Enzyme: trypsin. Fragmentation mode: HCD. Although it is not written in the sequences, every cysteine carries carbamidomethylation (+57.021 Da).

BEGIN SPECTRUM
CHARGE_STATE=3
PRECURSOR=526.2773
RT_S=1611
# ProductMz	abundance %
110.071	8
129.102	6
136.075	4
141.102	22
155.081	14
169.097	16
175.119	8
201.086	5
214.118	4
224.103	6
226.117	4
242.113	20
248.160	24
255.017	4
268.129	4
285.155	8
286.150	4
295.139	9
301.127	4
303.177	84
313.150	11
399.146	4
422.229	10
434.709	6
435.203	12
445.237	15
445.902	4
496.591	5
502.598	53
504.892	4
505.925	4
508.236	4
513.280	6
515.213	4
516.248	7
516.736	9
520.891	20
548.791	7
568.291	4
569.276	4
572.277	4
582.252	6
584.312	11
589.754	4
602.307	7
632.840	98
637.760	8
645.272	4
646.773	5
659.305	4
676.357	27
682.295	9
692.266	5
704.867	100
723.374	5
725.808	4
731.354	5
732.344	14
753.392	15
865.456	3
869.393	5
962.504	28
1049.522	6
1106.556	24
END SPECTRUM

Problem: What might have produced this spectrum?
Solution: APGSPAAPRISPGDQR
Conf.: 0.99
Runners-up: none

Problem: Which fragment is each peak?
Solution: 141.102 (a2), 155.081 (internal PG), 169.097 (b2), 175.119 (y1), 224.103 (internal PGS-H2O), 226.117 (b3), 242.113 (internal PGS), 285.155 (a4), 286.150 (y2-NH3), 295.139 (b4-H2O), 303.177 (y2), 313.150 (b4), 502.598 (y15+++), 513.280 (y9++), 548.791 (y10++), 572.277 (y5), 584.312 (y11++), 632.840 (y12++), 659.305 (y6), 676.357 (y13++), 704.867 (y14++), 753.392 (y15++)